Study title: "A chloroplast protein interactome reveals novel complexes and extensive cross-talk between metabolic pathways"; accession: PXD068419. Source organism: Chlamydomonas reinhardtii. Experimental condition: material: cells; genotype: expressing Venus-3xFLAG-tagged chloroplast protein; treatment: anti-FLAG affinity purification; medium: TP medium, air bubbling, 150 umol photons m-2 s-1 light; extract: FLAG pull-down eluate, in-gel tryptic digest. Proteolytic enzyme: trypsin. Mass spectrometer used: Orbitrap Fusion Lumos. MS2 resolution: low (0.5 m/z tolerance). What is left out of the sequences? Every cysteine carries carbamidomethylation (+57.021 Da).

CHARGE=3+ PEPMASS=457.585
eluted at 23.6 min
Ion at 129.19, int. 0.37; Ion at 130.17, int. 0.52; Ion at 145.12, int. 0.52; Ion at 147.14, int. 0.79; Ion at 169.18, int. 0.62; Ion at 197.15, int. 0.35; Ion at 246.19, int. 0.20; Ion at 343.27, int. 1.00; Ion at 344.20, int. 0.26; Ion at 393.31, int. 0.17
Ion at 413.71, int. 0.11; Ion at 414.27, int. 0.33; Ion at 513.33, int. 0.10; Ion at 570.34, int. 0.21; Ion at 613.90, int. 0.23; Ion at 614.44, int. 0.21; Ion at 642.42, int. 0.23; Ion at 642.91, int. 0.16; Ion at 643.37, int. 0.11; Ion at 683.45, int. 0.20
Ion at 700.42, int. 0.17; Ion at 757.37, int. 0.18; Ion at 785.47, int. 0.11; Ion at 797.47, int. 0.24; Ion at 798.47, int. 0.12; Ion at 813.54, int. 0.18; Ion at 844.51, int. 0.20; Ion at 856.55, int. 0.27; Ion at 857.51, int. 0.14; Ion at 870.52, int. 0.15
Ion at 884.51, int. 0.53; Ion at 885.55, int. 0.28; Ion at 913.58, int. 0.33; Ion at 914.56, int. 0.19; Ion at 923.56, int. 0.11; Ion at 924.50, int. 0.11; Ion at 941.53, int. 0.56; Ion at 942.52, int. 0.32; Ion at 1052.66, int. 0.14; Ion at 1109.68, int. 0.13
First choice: SGSNLRDNLAPVK
Estimated probability: 99%
Not ruled out: none in contention
PTMs: none
Formula: C57H99N19O20
Calculated monoisotopic mass: 1369.7314 Da
Explained intensity: 39%
Bonds covered: 9 of 12
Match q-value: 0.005
Protein match: Small ribosomal subunit protein uS3c (rps3, Q08365)
Neutral mass: 1369.733 Da
Order not fixed by the main ion series: L5-N8
Fragment ions:
Ion at 129.19, int. 0.37 <y1-H2O>; Ion at 130.17, int. 0.52 <n/a>; Ion at 145.12, int. 0.52 <b2>; Ion at 147.14, int. 0.79 <y1>; Ion at 169.18, int. 0.62 <n/a>; Ion at 197.15, int. 0.35 <n/a>; Ion at 246.19, int. 0.20 <y2>; Ion at 343.27, int. 1.00 <y3>; Ion at 344.20, int. 0.26 <n/a>; Ion at 393.31, int. 0.17 <n/a>
Ion at 413.71, int. 0.11 <b8-H2O++>; Ion at 414.27, int. 0.33 <y4>; Ion at 513.33, int. 0.10 <y9++>; Ion at 570.34, int. 0.21 <y10++>; Ion at 613.90, int. 0.23 <y11++>; Ion at 614.44, int. 0.21 <n/a>; Ion at 642.42, int. 0.23 <y12++>; Ion at 642.91, int. 0.16 <n/a>; Ion at 643.37, int. 0.11 <n/a>; Ion at 683.45, int. 0.20 <n/a>
Ion at 700.42, int. 0.17 <n/a>; Ion at 757.37, int. 0.18 <n/a>; Ion at 785.47, int. 0.11 <n/a>; Ion at 797.47, int. 0.24 <n/a>; Ion at 798.47, int. 0.12 <n/a>; Ion at 813.54, int. 0.18 <n/a>; Ion at 844.51, int. 0.20 <b8>; Ion at 856.55, int. 0.27 <n/a>; Ion at 857.51, int. 0.14 <n/a>; Ion at 870.52, int. 0.15 <n/a>
Ion at 884.51, int. 0.53 <n/a>; Ion at 885.55, int. 0.28 <n/a>; Ion at 913.58, int. 0.33 <n/a>; Ion at 914.56, int. 0.19 <n/a>; Ion at 923.56, int. 0.11 <n/a>; Ion at 924.50, int. 0.11 <n/a>; Ion at 941.53, int. 0.56 <n/a>; Ion at 942.52, int. 0.32 <n/a>; Ion at 1052.66, int. 0.14 <n/a>; Ion at 1109.68, int. 0.13 <n/a>